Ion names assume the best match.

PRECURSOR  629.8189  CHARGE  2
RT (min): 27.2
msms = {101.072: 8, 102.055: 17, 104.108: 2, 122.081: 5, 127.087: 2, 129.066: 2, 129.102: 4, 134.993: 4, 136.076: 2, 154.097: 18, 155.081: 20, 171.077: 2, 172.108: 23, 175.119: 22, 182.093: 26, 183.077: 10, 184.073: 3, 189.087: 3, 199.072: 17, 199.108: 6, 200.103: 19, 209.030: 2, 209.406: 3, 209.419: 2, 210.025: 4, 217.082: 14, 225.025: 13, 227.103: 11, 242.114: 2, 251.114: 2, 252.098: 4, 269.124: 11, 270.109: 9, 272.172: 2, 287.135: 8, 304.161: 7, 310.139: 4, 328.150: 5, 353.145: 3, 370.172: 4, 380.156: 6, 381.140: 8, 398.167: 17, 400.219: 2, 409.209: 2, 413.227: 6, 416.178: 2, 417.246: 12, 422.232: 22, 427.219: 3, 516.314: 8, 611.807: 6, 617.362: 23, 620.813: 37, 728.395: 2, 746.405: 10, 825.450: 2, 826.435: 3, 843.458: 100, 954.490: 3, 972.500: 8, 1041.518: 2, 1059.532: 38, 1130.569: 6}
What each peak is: y1 +R = 175.119, y2 +E = 304.161, y3 +I = 417.246, y4 +V = 516.314, y5 +T = 617.362, y6 +E = 746.405, y7 +P = 843.458, y7²⁺ = 422.232, y8 +E = 972.500, y9 +S = 1059.532, y10 +A = 1130.569, b2 +QA = 200.103, b3 +S = 287.135, b4 +E = 416.178, y3-NH3 = 400.219, y6-H2O = 728.395, y7-H2O = 825.450, y7-NH3 = 826.435, y7-H2O²⁺ = 413.227, y8-H2O = 954.490, y9-H2O = 1041.518, b2-H2O = 182.093, b2-NH3 = 183.077, b3-H2O = 269.124, b3-NH3 = 270.109, b4-H2O = 398.167, a1 = 101.072, a2 = 172.108, p-H2O²⁺ = 620.813, int. SE-CO = 189.087, int. SE-H2O = 199.072, int. EP-CO = 199.108, int. SE = 217.082, int. EP = 227.103, int. PET-H2O = 310.139, int. PET = 328.150, int. PETV = 427.219, E immonium = 102.055
ID: QASEPETVIER
Estimated confidence: 0.99
Mods: none | Elemental formula: C52H87N15O21 | Precursor error: +2.5 ppm | Share of listed intensity explained: 81% | Cleavages seen: 10 of 10 | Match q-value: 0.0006 | Order not fixed by the main ion series: none

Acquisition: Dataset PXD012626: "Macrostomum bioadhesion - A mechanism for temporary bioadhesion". The specimen is from Macrostomum lignano. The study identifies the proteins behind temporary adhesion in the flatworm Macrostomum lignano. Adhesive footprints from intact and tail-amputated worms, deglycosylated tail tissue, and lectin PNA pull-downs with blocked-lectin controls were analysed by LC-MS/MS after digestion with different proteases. The sample: strain: DV1. Protease: trypsin. Instrument: Q Exactive, HCD.